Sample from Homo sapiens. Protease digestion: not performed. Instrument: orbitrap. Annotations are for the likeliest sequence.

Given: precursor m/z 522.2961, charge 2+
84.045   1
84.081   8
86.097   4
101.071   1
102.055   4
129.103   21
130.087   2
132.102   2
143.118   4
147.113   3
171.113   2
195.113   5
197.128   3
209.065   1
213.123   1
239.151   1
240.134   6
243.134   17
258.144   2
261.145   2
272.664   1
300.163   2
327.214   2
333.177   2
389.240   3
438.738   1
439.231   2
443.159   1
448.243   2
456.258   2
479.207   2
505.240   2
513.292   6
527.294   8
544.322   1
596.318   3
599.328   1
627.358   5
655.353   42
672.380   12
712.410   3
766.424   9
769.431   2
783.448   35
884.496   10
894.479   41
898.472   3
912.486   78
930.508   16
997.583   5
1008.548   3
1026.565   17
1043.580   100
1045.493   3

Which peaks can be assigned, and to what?
  132.10 y1 +L
  261.15 y2 +E
  389.24 y3 +K
  171.11 b2 +AV
  327.21 b3 +R
  456.26 b4 +E
  527.29 b5 +A
  655.35 b6 +Q
  783.45 b7 +K
  912.49 b8 +E
  243.13 y2-H2O
  439.23 b4-NH3
  766.42 b7-NH3
  894.48 b8-H2O
  143.12 a2
  627.36 a6
  884.50 a8
  513.29 prec-H2O++
  1043.58 prec
  240.13 KE-H2O internal
  258.14 KE internal
  84.05 E-H2O immonium
  84.08 K-NH3 immonium
  86.10 L/I immonium
  101.07 Q immonium
  102.06 E immonium

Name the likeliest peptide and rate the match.
AVREAQKEL
Assignment confidence: near certain, 99%
Probably co-isolated: RTQNVLGEK/2 at m/z 522.79, with y1 147.11, y3 333.18, b5 599.33, b6 712.41, b7 769.43, b8 898.47